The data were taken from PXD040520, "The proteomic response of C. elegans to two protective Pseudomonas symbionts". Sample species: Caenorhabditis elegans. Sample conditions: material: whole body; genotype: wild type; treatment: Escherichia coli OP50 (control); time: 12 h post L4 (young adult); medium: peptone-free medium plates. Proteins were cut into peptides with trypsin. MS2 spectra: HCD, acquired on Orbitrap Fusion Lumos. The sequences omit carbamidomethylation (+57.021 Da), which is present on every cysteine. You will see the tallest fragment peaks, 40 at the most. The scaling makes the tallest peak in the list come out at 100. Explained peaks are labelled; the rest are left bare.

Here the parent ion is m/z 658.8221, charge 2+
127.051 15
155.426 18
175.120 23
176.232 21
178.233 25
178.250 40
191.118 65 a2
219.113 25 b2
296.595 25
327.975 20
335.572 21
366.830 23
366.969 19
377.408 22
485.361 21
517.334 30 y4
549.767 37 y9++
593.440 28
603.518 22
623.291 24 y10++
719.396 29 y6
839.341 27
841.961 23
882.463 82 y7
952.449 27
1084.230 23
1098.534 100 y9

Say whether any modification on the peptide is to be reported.
No.

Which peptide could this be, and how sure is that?
AFSEYSDKELK
Conf.: firm

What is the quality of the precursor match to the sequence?
The error is 0.0 ppm relative to the theoretical m/z of 658.8221.

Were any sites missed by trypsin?
Yes, 1; the enzyme did not cut after K8.

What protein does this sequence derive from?
arginine kinase (CELE_F32B5.1, O01854), residues 225 to 235 (shared; other genes: 1).